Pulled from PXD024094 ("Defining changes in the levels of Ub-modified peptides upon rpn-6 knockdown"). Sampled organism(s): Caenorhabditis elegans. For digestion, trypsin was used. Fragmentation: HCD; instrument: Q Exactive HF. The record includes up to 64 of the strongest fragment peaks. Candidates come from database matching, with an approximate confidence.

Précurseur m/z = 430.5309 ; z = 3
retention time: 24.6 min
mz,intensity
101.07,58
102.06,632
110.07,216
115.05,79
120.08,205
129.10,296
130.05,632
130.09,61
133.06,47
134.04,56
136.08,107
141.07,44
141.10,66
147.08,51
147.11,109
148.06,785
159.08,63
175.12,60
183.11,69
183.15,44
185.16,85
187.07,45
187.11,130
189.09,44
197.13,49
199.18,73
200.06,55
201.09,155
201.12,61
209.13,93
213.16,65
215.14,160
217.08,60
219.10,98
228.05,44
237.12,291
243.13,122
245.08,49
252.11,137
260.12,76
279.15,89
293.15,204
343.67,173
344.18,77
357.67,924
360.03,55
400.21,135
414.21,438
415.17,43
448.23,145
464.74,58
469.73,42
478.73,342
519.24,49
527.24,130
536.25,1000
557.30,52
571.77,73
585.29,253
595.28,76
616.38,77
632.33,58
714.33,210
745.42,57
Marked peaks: 148.06 [y1], 219.10 [y2], 448.23 [b3], 585.29 [b4], 293.15 [b4^2+], 714.33 [b5], 357.67 [b5^2+], 414.21 [b6^2+], 478.73 [b7^2+], 536.25 [b8^2+], 571.77 [b9^2+], 130.05 [y1-H2O], 201.09 [y2-H2O], 469.73 [b7-H2O^2+], 527.24 [b8-H2O^2+], 557.30 [a4], 159.08 [int DA-CO], 187.07 [int DA], 215.14 [int EL-CO], 217.08 [int ED-CO], 243.13 [int EL], 245.08 [int ED], 101.07 [Q immonium], 102.06 [E immonium], 110.07 [H immonium], 136.08 [Y immonium]
Assignment: RYQHELEDAE (confidence 99%)
Modifications: none | Formula: C54H80N16O21 | Error: +1.9 ppm | Intensity explained: 68% | Backbone bonds with an ion: 7 of 9 | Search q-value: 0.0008 | Protein: Paramyosin (unc-15, P10567) | Protein positions: 826-835 | Taxon: Caenorhabditis elegans